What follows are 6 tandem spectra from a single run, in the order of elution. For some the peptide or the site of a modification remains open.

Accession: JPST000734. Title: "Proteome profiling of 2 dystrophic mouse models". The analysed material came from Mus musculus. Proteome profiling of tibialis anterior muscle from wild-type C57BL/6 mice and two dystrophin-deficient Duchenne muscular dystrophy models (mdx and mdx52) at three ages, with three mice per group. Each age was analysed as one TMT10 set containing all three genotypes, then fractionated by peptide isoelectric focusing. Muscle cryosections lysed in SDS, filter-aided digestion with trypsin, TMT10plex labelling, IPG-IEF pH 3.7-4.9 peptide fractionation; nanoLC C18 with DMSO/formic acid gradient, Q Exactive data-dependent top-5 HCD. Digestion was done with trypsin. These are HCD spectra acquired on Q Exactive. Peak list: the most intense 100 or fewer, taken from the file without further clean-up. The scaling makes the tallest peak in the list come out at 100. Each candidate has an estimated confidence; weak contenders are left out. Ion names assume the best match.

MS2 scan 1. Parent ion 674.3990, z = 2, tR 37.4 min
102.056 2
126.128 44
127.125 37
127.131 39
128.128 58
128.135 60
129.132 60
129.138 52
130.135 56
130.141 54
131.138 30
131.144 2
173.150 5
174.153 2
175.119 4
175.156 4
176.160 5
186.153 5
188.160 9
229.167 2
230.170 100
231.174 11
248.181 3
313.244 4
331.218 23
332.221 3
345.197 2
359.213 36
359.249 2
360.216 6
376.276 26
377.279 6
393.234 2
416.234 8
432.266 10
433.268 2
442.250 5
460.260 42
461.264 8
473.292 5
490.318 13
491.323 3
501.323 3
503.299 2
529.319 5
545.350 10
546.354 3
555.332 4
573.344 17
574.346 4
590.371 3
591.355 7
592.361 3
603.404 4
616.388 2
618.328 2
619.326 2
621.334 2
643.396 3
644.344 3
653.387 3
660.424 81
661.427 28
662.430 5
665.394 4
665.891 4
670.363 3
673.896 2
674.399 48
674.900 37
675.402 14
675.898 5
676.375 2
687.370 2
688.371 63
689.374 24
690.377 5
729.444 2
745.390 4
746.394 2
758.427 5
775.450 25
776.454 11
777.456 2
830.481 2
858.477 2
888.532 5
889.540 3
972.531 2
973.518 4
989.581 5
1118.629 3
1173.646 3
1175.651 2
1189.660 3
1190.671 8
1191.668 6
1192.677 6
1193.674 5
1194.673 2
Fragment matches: 376.276 -> y1; 490.318 -> y2; 603.404 -> y3; 660.424 -> y4; 775.450 -> y5; 888.532 -> y6; 989.581 -> y7; 359.213 -> b1; 460.260 -> b2; 573.344 -> b3; 688.371 -> b4; 745.390 -> b5; 858.477 -> b6; 359.249 -> y1-NH3; 473.292 -> y2-NH3; 643.396 -> y4-NH3; 758.427 -> y5-NH3; 442.250 -> b2-H2O; 555.332 -> b3-H2O; 670.363 -> b4-H2O; 331.218 -> a1; 432.266 -> a2; 545.350 -> a3; 830.481 -> a6; 665.394 -> prec-H2O 2+; 674.399 -> prec 2+; 102.056 -> Imm-E; 230.170 -> intact tag; 126.128 -> reporter; 127.125 -> reporter; 127.131 -> reporter; 128.128 -> reporter; 128.135 -> reporter; 129.132 -> reporter; 129.138 -> reporter; 130.135 -> reporter; 130.141 -> reporter; 131.138 -> reporter; 131.144 -> reporter; 231.174 -> intact tag M+1; 332.221 -> a1 M+1; 360.216 -> b1 M+1; 377.279 -> y1 M+1; 433.268 -> a2 M+1; 461.264 -> b2 M+1; 491.323 -> y2 M+1; 546.354 -> a3 M+1; 574.346 -> b3 M+1; 661.427 -> y4 M+1; 662.430 -> y4 M+2; 665.891 -> prec-H2O 2+ M+1; 674.900 -> prec 2+ M+1; 675.402 -> prec 2+ M+2; 675.898 -> prec 2+ M+3; 689.374 -> b4 M+1; 690.377 -> b4 M+2; 746.394 -> b5 M+1; 776.454 -> y5 M+1; 777.456 -> y5 M+2; 889.540 -> y6 M+1
Proposed sequence: (+229.16)-ETIN(+0.98)GLNK(+229.16) (99%)
Theoretical neutral mass: 1346.7811 Da
Protein's organism: Mus musculus
Stretches of unproven order: none

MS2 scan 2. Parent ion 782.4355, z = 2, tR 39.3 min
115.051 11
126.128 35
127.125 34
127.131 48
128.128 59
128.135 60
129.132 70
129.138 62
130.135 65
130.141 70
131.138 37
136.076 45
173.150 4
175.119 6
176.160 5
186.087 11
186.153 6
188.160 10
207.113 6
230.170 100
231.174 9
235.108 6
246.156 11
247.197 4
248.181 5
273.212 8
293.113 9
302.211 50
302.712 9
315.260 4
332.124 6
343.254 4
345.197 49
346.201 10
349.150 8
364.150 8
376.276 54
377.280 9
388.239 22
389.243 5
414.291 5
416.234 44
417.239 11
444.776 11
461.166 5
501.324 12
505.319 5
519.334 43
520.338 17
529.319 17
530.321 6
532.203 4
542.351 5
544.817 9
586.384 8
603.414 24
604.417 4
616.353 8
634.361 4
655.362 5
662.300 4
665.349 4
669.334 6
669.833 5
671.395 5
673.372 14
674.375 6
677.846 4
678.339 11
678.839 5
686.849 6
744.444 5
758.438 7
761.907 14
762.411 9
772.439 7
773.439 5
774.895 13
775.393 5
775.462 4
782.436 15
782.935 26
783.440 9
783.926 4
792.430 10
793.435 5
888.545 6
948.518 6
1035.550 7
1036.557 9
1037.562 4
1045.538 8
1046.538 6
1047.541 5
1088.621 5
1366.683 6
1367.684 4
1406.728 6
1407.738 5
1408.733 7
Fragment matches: 376.276 -> y1; 519.334 -> y2; 634.361 -> y3; 792.430 -> y5; 948.518 -> y7; 1035.550 -> y8; 345.197 -> b1; 416.234 -> b2; 529.319 -> b3; 616.353 -> b4; 673.372 -> b5; 772.439 -> b6; 1045.538 -> b9; 655.362 -> b5-H2O; 388.239 -> a2; 501.324 -> a3; 744.444 -> a6; 782.436 -> prec 2+; 230.170 -> intact tag; 126.128 -> reporter; 127.125 -> reporter; 127.131 -> reporter; 128.128 -> reporter; 128.135 -> reporter; 129.132 -> reporter; 129.138 -> reporter; 130.135 -> reporter; 130.141 -> reporter; 131.138 -> reporter; 231.174 -> intact tag M+1; 346.201 -> b1 M+1; 377.280 -> y1 M+1; 389.243 -> a2 M+1; 417.239 -> b2 M+1; 520.338 -> y2 M+1; 530.321 -> b3 M+1; 674.375 -> b5 M+1; 773.439 -> b6 M+1; 782.935 -> prec 2+ M+1; 783.440 -> prec 2+ M+2; 793.435 -> y5 M+1; 1036.557 -> y8 M+1; 1037.562 -> y8 M+2; 1046.538 -> b9 M+1; 1047.541 -> b9 M+2
Proposed sequence: (+229.16)-DAISGVGTDE(+14.02)K(+229.16) (90%)
Theoretical neutral mass: 1562.8557 Da
Stretches of unproven order: G7-T8

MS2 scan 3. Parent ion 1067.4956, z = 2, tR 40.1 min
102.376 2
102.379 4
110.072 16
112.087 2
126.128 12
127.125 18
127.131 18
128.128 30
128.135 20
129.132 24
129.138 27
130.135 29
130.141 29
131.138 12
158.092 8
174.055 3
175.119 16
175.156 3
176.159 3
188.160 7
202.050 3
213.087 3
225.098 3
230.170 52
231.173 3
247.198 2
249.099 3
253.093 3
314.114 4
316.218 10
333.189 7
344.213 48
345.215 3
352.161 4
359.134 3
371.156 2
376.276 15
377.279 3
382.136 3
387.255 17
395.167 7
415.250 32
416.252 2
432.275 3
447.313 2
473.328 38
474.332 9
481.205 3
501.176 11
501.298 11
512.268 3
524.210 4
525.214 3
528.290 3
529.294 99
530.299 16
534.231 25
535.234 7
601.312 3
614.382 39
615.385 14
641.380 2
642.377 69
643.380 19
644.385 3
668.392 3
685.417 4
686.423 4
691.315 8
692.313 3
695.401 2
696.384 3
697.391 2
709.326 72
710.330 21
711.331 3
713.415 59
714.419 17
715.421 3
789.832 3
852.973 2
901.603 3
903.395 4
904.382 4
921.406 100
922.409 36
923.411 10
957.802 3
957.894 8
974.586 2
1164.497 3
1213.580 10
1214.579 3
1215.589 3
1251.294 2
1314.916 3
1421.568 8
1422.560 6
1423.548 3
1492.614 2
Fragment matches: 175.119 -> y1; 333.189 -> y3; 709.326 -> y6; 921.406 -> y8; 1164.497 -> y11; 1421.568 -> y13; 1492.614 -> y14; 344.213 -> b1; 415.250 -> b2; 529.294 -> b3; 642.377 -> b4; 713.415 -> b5; 1213.580 -> b10; 158.092 -> y1-NH3; 534.231 -> y4-NH3; 691.315 -> y6-H2O; 903.395 -> y8-H2O; 904.382 -> y8-NH3; 512.268 -> b3-NH3; 695.401 -> b5-H2O; 696.384 -> b5-NH3; 316.218 -> a1; 387.255 -> a2; 501.298 -> a3; 614.382 -> a4; 685.417 -> a5; 213.087 -> int(DP); 371.156 -> int(PDAS); 501.176 -> int(PC(+57.02)GAD); 112.087 -> Imm-R-NH3; 230.170 -> intact tag; 126.128 -> reporter; 127.125 -> reporter; 127.131 -> reporter; 128.128 -> reporter; 128.135 -> reporter; 129.132 -> reporter; 129.138 -> reporter; 130.135 -> reporter; 130.141 -> reporter; 131.138 -> reporter; 231.173 -> intact tag M+1; 345.215 -> b1 M+1; 416.252 -> b2 M+1; 530.299 -> b3 M+1; 535.234 -> y4-NH3 M+1; 615.385 -> a4 M+1; 643.380 -> b4 M+1; 644.385 -> b4 M+2; 686.423 -> a5 M+1; 692.313 -> y6-H2O M+1; 697.391 -> b5-NH3 M+1; 710.330 -> y6 M+1; 711.331 -> y6 M+2; 714.419 -> b5 M+1; 715.421 -> b5 M+2; 922.409 -> y8 M+1; 923.411 -> y8 M+2; 1214.579 -> b10 M+1; 1215.589 -> b10 M+2; 1422.560 -> y13 M+1
Proposed sequence: (+229.16)-NANLAPC(+57.02)GADPDASW(+31.99)GTR (90%)
Theoretical neutral mass: 2132.9748 Da
Protein's organism: Mus musculus
Stretches of unproven order: P6-C7, G8-D10, P11-D12, A13-W15, G16-T17

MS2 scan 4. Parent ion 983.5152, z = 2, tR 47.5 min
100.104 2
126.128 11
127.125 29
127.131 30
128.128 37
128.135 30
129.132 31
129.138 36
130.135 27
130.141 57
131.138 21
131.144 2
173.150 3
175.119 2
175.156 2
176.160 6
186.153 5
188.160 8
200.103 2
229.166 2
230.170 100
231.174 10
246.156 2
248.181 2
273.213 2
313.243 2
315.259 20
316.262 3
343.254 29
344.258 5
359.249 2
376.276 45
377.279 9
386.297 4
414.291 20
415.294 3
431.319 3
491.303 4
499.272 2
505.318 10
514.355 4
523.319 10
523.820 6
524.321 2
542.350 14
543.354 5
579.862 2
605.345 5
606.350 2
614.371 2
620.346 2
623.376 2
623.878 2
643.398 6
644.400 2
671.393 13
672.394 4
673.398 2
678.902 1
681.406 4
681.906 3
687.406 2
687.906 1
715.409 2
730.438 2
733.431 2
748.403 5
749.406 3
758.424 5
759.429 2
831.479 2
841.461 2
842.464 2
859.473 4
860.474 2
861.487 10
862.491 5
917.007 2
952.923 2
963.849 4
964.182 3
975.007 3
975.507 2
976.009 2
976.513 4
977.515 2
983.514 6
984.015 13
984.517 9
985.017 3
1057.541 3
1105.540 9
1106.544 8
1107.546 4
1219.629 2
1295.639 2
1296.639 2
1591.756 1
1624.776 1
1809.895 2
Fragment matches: 376.276 -> y1; 491.303 -> y2; 605.345 -> y3; 748.403 -> y4; 861.487 -> y5; 976.513 -> y6; 1295.639 -> y9; 343.254 -> b1; 414.291 -> b2; 542.350 -> b3; 671.393 -> b4; 758.424 -> b5; 859.473 -> b6; 1105.540 -> b8; 359.249 -> y1-NH3; 841.461 -> b6-H2O; 315.259 -> a1; 386.297 -> a2; 514.355 -> a3; 643.398 -> a4; 831.479 -> a6; 975.007 -> prec-NH3 2+; 983.514 -> prec 2+; 200.103 -> int(AQ); 230.170 -> intact tag; 126.128 -> reporter; 127.125 -> reporter; 127.131 -> reporter; 128.128 -> reporter; 128.135 -> reporter; 129.132 -> reporter; 129.138 -> reporter; 130.135 -> reporter; 130.141 -> reporter; 131.138 -> reporter; 131.144 -> reporter; 231.174 -> intact tag M+1; 316.262 -> a1 M+1; 344.258 -> b1 M+1; 377.279 -> y1 M+1; 415.294 -> b2 M+1; 543.354 -> b3 M+1; 606.350 -> y3 M+1; 644.400 -> a4 M+1; 672.394 -> b4 M+1; 673.398 -> b4 M+2; 749.406 -> y4 M+1; 759.429 -> b5 M+1; 842.464 -> b6-H2O M+1; 860.474 -> b6 M+1; 862.491 -> y5 M+1; 975.507 -> prec-NH3 2+ M+1; 976.009 -> prec-NH3 2+ M+2; 977.515 -> y6 M+1; 984.015 -> prec 2+ M+1; 984.517 -> prec 2+ M+2; 985.017 -> prec 2+ M+3; 1106.544 -> b8 M+1; 1107.546 -> b8 M+2; 1296.639 -> y9 M+1
Proposed sequence: (+229.16)-LAQESTMDIE(+14.02)NDK(+229.16) (90%)
Theoretical neutral mass: 1965.0131 Da
Stretches of unproven order: none

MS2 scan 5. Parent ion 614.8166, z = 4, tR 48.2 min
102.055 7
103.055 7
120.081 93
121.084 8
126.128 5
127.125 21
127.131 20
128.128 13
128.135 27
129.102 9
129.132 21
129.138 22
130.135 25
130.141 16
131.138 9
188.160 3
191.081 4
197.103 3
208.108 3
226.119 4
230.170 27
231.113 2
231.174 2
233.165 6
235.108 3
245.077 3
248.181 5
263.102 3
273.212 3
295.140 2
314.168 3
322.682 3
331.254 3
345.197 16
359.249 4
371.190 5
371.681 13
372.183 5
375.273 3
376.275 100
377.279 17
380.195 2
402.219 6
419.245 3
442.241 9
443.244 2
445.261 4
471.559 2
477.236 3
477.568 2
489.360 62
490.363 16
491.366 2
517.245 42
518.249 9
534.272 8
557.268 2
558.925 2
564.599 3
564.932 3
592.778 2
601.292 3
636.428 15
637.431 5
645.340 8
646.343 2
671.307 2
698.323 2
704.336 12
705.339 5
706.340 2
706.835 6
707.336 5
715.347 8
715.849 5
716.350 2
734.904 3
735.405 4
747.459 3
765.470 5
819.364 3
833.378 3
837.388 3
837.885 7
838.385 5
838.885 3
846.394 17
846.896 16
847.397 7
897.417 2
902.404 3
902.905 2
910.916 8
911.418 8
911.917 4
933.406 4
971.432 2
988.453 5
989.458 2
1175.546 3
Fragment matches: 376.275 -> y1; 489.360 -> y2; 636.428 -> y3; 765.470 -> y4; 734.904 -> y10 2+; 645.340 -> b4; 380.195 -> b5 2+; 988.453 -> b7; 601.292 -> b9 2+; 715.347 -> b11 2+; 477.236 -> b11 3+; 846.394 -> b13 2+; 564.599 -> b13 3+; 910.916 -> b14 2+; 359.249 -> y1-NH3; 747.459 -> y4-H2O; 314.168 -> b4-H2O 2+; 371.190 -> b5-H2O 2+; 371.681 -> b5-NH3 2+; 971.432 -> b7-NH3; 592.778 -> b9-NH3 2+; 706.835 -> b11-NH3 2+; 837.388 -> b13-H2O 2+; 837.885 -> b13-NH3 2+; 902.404 -> b14-NH3 2+; 235.108 -> int(DF-CO); 245.077 -> int(DE); 263.102 -> int(DF); 442.241 -> int(DGRI); 102.055 -> Imm-E; 120.081 -> Imm-F; 230.170 -> intact tag; 126.128 -> reporter; 127.125 -> reporter; 127.131 -> reporter; 128.128 -> reporter; 128.135 -> reporter; 129.132 -> reporter; 129.138 -> reporter; 130.135 -> reporter; 130.141 -> reporter; 131.138 -> reporter; 121.084 -> Imm-F M+1; 231.174 -> intact tag M+1; 372.183 -> b5-NH3 2+ M+1; 377.279 -> y1 M+1; 443.244 -> int(DGRI) M+1; 477.568 -> b11 3+ M+1; 490.363 -> y2 M+1; 491.366 -> y2 M+2; 564.932 -> b13 3+ M+1; 637.431 -> y3 M+1; 646.343 -> b4 M+1; 707.336 -> b11-NH3 2+ M+1; 715.849 -> b11 2+ M+1; 716.350 -> b11 2+ M+2; 735.405 -> y10 2+ M+1; 838.385 -> b13-NH3 2+ M+1; 838.885 -> b13-NH3 2+ M+2; 846.896 -> b13 2+ M+1; 847.397 -> b13 2+ M+2; 902.905 -> b14-NH3 2+ M+1; 911.418 -> b14 2+ M+1; 911.917 -> b14 2+ M+2; 989.458 -> b7 M+1
Proposed sequence: DGDK(+229.16)NNDGRIDFDEFLK(+229.16) (99%)
Theoretical neutral mass: 2455.2385 Da
Protein's organism: Mus musculus
Stretches of unproven order: D1-K4, N6-D7, G8-R9, I10-D11, F12-D13

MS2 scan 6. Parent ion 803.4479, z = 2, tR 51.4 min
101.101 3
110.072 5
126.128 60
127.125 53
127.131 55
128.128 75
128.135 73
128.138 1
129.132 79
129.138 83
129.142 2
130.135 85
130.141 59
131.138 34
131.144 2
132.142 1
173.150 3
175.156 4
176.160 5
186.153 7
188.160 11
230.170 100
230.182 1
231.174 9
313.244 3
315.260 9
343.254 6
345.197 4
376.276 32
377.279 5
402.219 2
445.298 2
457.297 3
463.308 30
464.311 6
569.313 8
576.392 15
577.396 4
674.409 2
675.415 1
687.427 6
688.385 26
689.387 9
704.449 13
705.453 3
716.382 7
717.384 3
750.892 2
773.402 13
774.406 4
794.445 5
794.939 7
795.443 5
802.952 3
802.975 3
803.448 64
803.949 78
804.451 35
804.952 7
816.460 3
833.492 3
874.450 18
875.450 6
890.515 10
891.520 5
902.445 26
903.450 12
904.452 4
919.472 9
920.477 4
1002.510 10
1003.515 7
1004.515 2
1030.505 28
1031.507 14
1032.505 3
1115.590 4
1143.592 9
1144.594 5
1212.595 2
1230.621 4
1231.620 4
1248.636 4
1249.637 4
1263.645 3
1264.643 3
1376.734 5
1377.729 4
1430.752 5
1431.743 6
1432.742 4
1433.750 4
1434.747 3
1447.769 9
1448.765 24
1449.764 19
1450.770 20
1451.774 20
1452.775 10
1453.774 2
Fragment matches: 376.276 -> y1; 463.308 -> y2; 576.392 -> y3; 704.449 -> y4; 833.492 -> y5; 890.515 -> y6; 1263.645 -> y9; 343.254 -> b1; 569.313 -> b3; 716.382 -> b4; 773.402 -> b5; 902.445 -> b6; 1030.505 -> b7; 1143.592 -> b8; 1230.621 -> b9; 445.298 -> y2-H2O; 687.427 -> y4-NH3; 816.460 -> y5-NH3; 315.260 -> a1; 688.385 -> a4; 874.450 -> a6; 1002.510 -> a7; 1115.590 -> a8; 794.445 -> prec-H2O 2+; 794.939 -> prec-NH3 2+; 803.448 -> prec 2+; 230.170 -> intact tag; 126.128 -> reporter; 127.125 -> reporter; 127.131 -> reporter; 128.128 -> reporter; 128.135 -> reporter; 128.138 -> reporter; 129.132 -> reporter; 129.138 -> reporter; 129.142 -> reporter; 130.135 -> reporter; 130.141 -> reporter; 131.138 -> reporter; 131.144 -> reporter; 132.142 -> reporter M+1; 231.174 -> intact tag M+1; 377.279 -> y1 M+1; 464.311 -> y2 M+1; 577.396 -> y3 M+1; 689.387 -> a4 M+1; 705.453 -> y4 M+1; 717.384 -> b4 M+1; 774.406 -> b5 M+1; 795.443 -> prec-NH3 2+ M+1; 803.949 -> prec 2+ M+1; 804.451 -> prec 2+ M+2; 804.952 -> prec 2+ M+3; 875.450 -> a6 M+1; 891.520 -> y6 M+1; 903.450 -> b6 M+1; 904.452 -> b6 M+2; 1003.515 -> a7 M+1; 1004.515 -> a7 M+2; 1031.507 -> b7 M+1; 1032.505 -> b7 M+2; 1144.594 -> b8 M+1; 1231.620 -> b9 M+1; 1264.643 -> y9 M+1
Proposed sequence: (+229.16)-LD(-18.01)EFGEQLSK(+229.16) (80%); alternatively (+229.16)-LDE(-18.01)FGEQLSK(+229.16) (10%)
Too few site-determining ions to place the modification firmly.